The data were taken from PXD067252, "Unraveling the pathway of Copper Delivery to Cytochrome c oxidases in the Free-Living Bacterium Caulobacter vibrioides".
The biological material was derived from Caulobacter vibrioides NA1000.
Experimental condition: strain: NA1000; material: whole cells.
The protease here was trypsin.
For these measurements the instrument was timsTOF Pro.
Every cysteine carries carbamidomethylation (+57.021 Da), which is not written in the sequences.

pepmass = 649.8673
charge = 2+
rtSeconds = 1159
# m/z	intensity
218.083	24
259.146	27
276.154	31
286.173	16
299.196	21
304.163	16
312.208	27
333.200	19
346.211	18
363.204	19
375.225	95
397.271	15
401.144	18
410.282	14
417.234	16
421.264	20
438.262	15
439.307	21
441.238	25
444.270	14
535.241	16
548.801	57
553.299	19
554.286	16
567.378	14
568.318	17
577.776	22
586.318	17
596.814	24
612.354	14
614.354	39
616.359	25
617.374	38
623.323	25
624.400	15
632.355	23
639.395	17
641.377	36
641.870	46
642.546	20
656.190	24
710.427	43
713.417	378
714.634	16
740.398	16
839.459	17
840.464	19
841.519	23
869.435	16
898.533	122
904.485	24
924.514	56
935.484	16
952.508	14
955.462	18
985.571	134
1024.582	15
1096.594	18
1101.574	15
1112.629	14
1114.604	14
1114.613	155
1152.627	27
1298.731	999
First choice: ALESGKPAAVVEK (high, 99%)
Formula: C57H99N15O19 | Error: -3.2 ppm | Bond coverage: 10 of 12 | Source protein: Elongation factor Ts (tsf, B8GWS2) | Residues: 225-237 | Organism: Caulobacter vibrioides | Measured neutral mass: 1297.720 Da | Order taken from the database: A8-V10
Fragment ions: y2+ (276.154) | a3+ (286.173) | y3+ (375.225) | y8++ (421.264) | y11-H2O++ (548.801) | b6-H2O+ (568.318) | b6+ (586.318) | y12++ (614.354) | y6+ (616.359) | y7+ (713.417) | y8+ (841.519) | y9+ (898.533) | b10+ (924.514) | y10+ (985.571) | y11-H2O+ (1096.594) | y11+ (1114.613) | b12+ (1152.627) | prec+ (1298.731)